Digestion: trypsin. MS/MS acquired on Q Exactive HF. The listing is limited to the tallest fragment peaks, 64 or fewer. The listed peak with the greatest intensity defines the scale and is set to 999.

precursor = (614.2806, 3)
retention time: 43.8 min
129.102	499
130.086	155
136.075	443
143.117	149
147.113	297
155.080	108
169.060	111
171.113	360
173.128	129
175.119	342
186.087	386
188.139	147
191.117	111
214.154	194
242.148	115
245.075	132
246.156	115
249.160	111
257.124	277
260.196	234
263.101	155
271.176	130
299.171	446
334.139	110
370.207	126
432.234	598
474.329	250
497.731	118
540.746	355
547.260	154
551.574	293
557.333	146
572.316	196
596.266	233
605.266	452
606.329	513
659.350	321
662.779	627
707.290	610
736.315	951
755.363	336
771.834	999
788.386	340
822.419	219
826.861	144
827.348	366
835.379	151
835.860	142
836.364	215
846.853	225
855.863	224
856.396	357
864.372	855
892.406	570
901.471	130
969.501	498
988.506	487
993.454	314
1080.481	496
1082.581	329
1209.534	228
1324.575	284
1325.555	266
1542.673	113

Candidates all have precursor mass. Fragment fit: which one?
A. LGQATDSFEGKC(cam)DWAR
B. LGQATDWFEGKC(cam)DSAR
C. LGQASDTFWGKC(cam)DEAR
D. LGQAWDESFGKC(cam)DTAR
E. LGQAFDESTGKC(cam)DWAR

E
b and y ions matched: 15 for A, 10 for B, 11 for C, 10 for D and 21 for E.

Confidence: confident
Annotated peaks:
143.117  a2
171.113  b2
175.119  y1
186.087  GQ internal
245.075  DE internal
246.156  y2
257.124  GQA internal
263.101  FD internal
271.176  a3
299.171  b3
334.139  AFD internal
370.207  b4
432.234  y3
540.746  y9++
547.260  y4
596.266  y10-H2O++
605.266  y10++
662.779  y11++
707.290  y5
736.315  y12++
771.834  y13++
826.861  y14-H2O++
827.348  y14-NH3++
835.379  y6
835.860  y14++
836.364  y14++ isotope
855.863  y15-NH3++
864.372  y15++
892.406  y7
993.454  y8
1080.481  y9
1209.534  y10
1542.673  y13
Likely co-fragmented peptide: DATRVPDTLLK (2+, m/z 614.85): y1 147.113, y2 260.196, y4 474.329, b7 755.363, b9 969.501, b10 1082.581